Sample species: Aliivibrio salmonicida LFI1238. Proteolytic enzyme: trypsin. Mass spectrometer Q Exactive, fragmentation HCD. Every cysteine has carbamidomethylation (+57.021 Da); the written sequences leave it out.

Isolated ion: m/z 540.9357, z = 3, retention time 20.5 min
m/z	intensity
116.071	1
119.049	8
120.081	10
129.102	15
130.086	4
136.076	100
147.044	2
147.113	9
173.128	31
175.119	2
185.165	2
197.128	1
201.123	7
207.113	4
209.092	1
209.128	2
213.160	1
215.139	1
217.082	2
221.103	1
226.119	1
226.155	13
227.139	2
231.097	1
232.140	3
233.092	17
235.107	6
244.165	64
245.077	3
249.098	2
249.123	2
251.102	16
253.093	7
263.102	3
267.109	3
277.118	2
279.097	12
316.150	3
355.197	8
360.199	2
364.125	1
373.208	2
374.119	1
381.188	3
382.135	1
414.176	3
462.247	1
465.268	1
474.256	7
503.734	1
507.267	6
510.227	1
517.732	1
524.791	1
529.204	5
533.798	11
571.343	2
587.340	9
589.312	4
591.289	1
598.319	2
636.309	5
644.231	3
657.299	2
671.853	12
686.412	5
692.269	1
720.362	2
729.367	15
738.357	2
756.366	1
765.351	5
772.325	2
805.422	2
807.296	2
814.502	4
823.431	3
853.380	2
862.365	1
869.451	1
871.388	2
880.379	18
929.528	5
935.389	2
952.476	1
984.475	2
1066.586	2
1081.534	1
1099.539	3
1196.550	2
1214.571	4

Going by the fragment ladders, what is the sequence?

With m/z 540.9357 and charge 3+, the precursor has a neutral mass of 1619.785 Da.

For the y series, read from the C-terminus and start from water plus a proton (19.018):
y1 147.113: +128.095 = K
y2 244.165: +97.052 = P
y3 373.208: +129.043 = E
y4 474.256: +101.048 = T
y5 587.340: +113.084 = L/I
y6 686.412: +99.072 = V
y7 814.502: +128.090 = K
y8 929.528: +115.026 = D
y9 1066.586: +137.058 = H
MH+ - last y ion: 554.21 = an unassigned stretch

Reading the b ions from the N-terminus, with a proton (1.007) as the start:
b2 279.097: +278.090 = a gap consistent with D + Y, or F + M, or M + M(+15.99)
b? 692.269: +413.172 = an unassigned stretch
b? 807.296: +115.027 = D
b? 935.389: +128.093 = K

Across the two ladders, b 279.097 to the complement of y 1066.586: 276.12 = a gap consistent with E + F

Together the steps give <gap 278.090><gap 276.12>HDKVLTEPK, with each open stretch written as its mass. L is written for L/I.

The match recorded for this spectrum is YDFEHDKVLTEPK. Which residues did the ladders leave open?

278.090 Da is YD, whose residues add up to 278.090.
276.12 Da is FE, whose residues add up to 276.111.
The peptide's calculated mass is 1619.783 Da.

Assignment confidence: 0.99
Peak labels: 147.113 -> y1, 244.165 -> y2, 373.208 -> y3, 474.256 -> y4, 587.340 -> y5, 686.412 -> y6, 814.502 -> y7, 929.528 -> y8, 465.268 -> y8++, 1066.586 -> y9, 533.798 -> y9++, 598.319 -> y10++, 671.853 -> y11++, 729.367 -> y12++, 279.097 -> b2, 692.269 -> b5, 807.296 -> b6, 935.389 -> b7, 517.732 -> b8++, 129.102 -> y1-H2O, 130.086 -> y1-NH3, 226.155 -> y2-H2O, 227.139 -> y2-NH3, 355.197 -> y3-H2O, 524.791 -> y9-H2O++, 589.312 -> y10-H2O++, 720.362 -> y12-H2O++, 251.102 -> a2, 185.165 -> int VL-CO, 197.128 -> int LT-H2O, 213.160 -> int VL, 215.139 -> int LT, 231.097 -> int TE, 235.107 -> int DF-CO, 249.098 -> int EH-H2O, 249.123 -> int FE-CO, 253.093 -> int HD, 263.102 -> int DF, 267.109 -> int EH, 277.118 -> int FE, 364.125 -> int EHD-H2O, 381.188 -> int HDK, 382.135 -> int EHD, 414.176 -> int FEH, 510.227 -> int EHDK, 529.204 -> int DFEH, 120.081 -> imm F, 136.076 -> imm Y
Another precursor seems to contribute: SLDEEFQGR/2 at m/z 540.75, with 175.119 -> y1, 201.123 -> b2, 232.140 -> y2, 316.150 -> b3, 360.199 -> y3, 507.267 -> y4, 636.309 -> y5, 765.351 -> y6, 880.379 -> y7